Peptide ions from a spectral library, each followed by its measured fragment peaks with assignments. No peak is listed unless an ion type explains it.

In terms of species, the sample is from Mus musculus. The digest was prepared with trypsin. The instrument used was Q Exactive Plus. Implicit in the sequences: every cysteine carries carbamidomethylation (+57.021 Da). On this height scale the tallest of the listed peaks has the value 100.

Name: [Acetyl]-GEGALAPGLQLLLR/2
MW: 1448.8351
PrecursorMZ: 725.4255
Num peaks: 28
100.040 1 b1
102.055 3 imm. E
155.081 2 internal-PG
175.119 6 y1
185.129 1 internal-AL
229.082 12 b2
242.149 1 internal-LQ
258.107 1 a3
268.092 4 b3-H2O
286.103 69 b3
288.204 1 y2
329.146 4 a4
339.128 4 b4-H2O
357.140 77 b4
396.224 3 internal-PGLQ
401.288 1 y3
452.213 1 b5-H2O
455.297 8 y8^2
470.224 19 b5
490.815 3 y9^2
509.306 3 internal-PGLQL
514.370 3 y4
622.392 3 internal-PGLQLL
812.533 4 y7
892.558 3 y8-NH3
909.587 100 y8
980.623 32 y9
1093.710 16 y10
Posterior probability: 99%

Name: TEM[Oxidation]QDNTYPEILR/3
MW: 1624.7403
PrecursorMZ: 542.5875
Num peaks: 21
136.075 80 imm. Y
158.093 4 y1-NH3
175.118 24 y1
203.102 7 a2
231.097 7 b2
288.201 4 y2
314.194 15 y5^2
340.186 6 internal-PEI
391.127 5 internal-M[Oxidation]QD
401.285 10 y3
505.169 2 internal-M[Oxidation]QDN
530.328 12 y4
609.369 2 y5-H2O
610.357 5 y5-NH3
621.217 4 b5
627.380 100 y5
790.450 6 y6
818.299 7 b7-H2O
819.285 2 b7-NH3
836.306 6 b7
874.459 2 y7-NH3
Posterior probability: 99%

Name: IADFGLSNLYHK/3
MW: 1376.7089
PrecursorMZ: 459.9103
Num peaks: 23
110.071 67 imm. H
120.081 100 imm. F
129.102 42 y1-H2O
130.086 27 y1-NH3
136.075 15 imm. Y
147.112 25 y1
157.133 45 a2
185.129 28 b2
266.160 21 y2-H2O
284.171 40 y2
300.158 5 b3
315.164 6 internal-LSN
320.123 24 internal-DFG
447.236 25 y3
466.250 7 y8^2
560.315 12 y4
674.356 17 y5
689.354 7 p^2
744.367 5 y6-NH3
761.391 51 y6
874.468 7 y7
913.477 6 b9-H2O
931.495 46 b9
Posterior probability: 99%

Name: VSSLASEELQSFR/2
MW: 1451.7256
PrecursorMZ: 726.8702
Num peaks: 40
101.071 7 imm. Q
102.055 6 imm. E
120.081 13 imm. F
131.081 36 internal-AS-CO
157.133 3 internal-LA-CO
158.092 3 y1-NH3
159.076 25 internal-AS
159.113 11 a2
169.096 9 b2-H2O
173.128 19 internal-SL-CO
175.071 2 internal-SS
175.118 25 y1
185.127 7 internal-LA
187.107 11 b2
189.086 3 internal-SE-CO
201.123 14 internal-SL
217.081 9 internal-SE
254.150 7 internal-SLA-H2O
256.129 41 b3-H2O
259.093 2 internal-EE
270.144 14 internal-SSL-H2O
272.159 6 internal-SLA
274.139 9 b3
288.154 14 internal-SSL
322.186 7 y2
359.191 20 internal-SSLA
369.211 8 b4-H2O
392.194 2 y3-NH3
409.218 19 y3
537.276 16 y4
650.362 20 y5
779.404 29 y6
890.433 3 y7-H2O
908.446 27 y7
977.457 9 y8-H2O
995.476 100 y8
1048.507 9 y9-H2O
1066.512 90 y9
1179.592 14 y10
1266.631 19 y11
Posterior probability: 99%

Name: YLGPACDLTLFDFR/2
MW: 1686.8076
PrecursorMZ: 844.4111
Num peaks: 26
120.081 26 imm. F
127.086 17 internal-GP-CO
133.043 5 imm. C(cam)
136.076 65 imm. Y
141.102 7 internal-PA-CO
155.081 18 internal-GP
169.097 17 internal-PA
175.118 14 y1
226.118 19 internal-GPA
249.159 47 a2
277.154 6 b2
322.187 100 y2
334.176 3 b3
386.147 4 internal-GPAC
437.213 15 y3
444.156 7 internal-PACD
584.281 16 y4
677.828 8 y11^2
697.365 21 y5
798.411 32 y6
911.495 26 y7
1026.526 39 y8
1186.553 44 y9
1257.587 23 y10
1354.645 7 y11
1411.667 45 y12
Posterior probability: 99%